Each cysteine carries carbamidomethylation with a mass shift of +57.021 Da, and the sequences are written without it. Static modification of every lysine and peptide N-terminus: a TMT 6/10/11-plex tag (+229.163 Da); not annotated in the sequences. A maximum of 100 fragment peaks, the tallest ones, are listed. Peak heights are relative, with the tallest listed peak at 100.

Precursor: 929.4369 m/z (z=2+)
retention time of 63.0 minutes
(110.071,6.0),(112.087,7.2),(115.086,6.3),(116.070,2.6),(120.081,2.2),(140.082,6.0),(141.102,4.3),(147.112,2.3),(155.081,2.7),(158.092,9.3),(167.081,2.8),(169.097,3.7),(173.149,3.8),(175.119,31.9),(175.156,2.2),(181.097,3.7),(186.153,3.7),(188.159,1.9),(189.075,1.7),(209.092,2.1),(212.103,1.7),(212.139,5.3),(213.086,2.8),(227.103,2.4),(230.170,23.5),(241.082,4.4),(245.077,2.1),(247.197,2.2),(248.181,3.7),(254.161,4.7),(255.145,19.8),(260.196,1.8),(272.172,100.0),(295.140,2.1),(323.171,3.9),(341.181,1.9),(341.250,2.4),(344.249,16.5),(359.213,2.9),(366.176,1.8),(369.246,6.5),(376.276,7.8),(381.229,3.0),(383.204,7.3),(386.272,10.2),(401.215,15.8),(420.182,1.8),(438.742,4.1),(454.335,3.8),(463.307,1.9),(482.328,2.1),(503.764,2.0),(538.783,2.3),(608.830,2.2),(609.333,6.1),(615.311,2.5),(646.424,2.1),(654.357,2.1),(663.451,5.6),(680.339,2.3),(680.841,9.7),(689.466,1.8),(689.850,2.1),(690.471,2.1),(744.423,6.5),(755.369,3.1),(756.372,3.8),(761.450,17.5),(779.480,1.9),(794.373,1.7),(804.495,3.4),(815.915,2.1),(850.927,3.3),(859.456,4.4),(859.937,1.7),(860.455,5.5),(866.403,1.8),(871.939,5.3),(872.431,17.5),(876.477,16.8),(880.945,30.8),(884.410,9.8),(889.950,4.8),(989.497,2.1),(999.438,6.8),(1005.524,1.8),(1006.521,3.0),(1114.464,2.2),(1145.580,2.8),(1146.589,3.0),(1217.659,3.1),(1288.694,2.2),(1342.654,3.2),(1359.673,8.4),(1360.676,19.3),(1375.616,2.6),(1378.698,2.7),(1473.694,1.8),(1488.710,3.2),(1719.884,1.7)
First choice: RLFDDEAS[Phospho]VDEPR 0.99
PTMs: phosphorylation on S8 | Calculated mass: 1856.8509 Da | Precursor error: +4.5 ppm | Intensity explained: 53% | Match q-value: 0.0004 | Protein's organism: Homo sapiens | Order not shown by the fragments: L2-F3, V9-D10
Peak labels:
m/z 272.17: y2
m/z 175.12: y1
m/z 230.17: whole tag
m/z 255.15: y2-NH3
m/z 761.45: b4
m/z 876.48: b5
m/z 401.22: y3
m/z 386.27: b1
m/z 884.41: y8-H3PO4
m/z 158.09: y1-NH3
m/z 1359.67: b10-H3PO4
m/z 383.20: y3-H2O
m/z 112.09: immonium R-NH3
m/z 999.44: y9-H3PO4
m/z 744.42: b4-NH3
m/z 254.16: y2-H2O
m/z 859.46: b5-NH3
m/z 1488.71: b11-H3PO4
m/z 755.37: y7-H3PO4
m/z 1146.59: b8-H3PO4 isotope
m/z 1145.58: b8-H3PO4
m/z 615.31: y5
m/z 227.10: EP internal
m/z 538.78: b7 2+
m/z 680.34: b10-H3PO4 2+
m/z 120.08: immonium F
m/z 1114.46: y10-H3PO4
m/z 209.09: EP-H2O internal
m/z 646.42: b3
m/z 245.08: DE internal
m/z 482.33: b2-NH3
m/z 1005.52: b6

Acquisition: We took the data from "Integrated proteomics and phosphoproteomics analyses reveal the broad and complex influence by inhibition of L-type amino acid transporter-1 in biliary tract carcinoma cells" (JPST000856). The sample was taken from Homo sapiens. Conditions of this sample: strain: KKU-055; material: biliary tract cancer cells; extract: IMAC phosphopeptide enrichment. Peptides were produced with trypsin as the protease. These spectra were measured on Q Exactive.